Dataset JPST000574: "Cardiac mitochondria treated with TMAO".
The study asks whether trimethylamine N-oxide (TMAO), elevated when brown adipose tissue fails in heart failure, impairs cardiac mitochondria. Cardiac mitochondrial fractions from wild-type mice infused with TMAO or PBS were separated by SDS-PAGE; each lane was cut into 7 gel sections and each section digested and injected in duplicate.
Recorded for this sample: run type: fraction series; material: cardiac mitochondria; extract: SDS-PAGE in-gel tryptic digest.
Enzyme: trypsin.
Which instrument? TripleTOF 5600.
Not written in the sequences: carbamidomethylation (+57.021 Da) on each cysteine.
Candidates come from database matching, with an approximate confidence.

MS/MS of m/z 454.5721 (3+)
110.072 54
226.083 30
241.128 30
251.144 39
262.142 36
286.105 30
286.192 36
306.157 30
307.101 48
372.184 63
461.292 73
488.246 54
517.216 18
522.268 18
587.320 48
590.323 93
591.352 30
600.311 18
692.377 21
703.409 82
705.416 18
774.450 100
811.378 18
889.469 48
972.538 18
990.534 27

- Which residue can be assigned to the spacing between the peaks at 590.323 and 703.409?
  Peak-to-peak difference 113.086; matches leucine or isoleucine (L/I), residue mass 113.084.

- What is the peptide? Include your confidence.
  LGNSTDALESAKR
Estimated confidence: 0.99
Other contenders: none found

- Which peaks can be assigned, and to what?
  286.192,y2-NH3+
372.184,b4+
461.292,y4+
590.323,y5+
703.409,y6+
774.450,y7+
889.469,y8+
990.534,y9+

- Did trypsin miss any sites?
  After K12; 1 in total.

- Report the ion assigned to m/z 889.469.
  The identity of the m/z 889.469 peak is y8+: the last 8 residues (DALESAKR), charge 1+.

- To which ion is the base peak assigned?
  You are looking at y7+ at m/z 774.450, which corresponds to the last 7 residues (ALESAKR), charge 1+.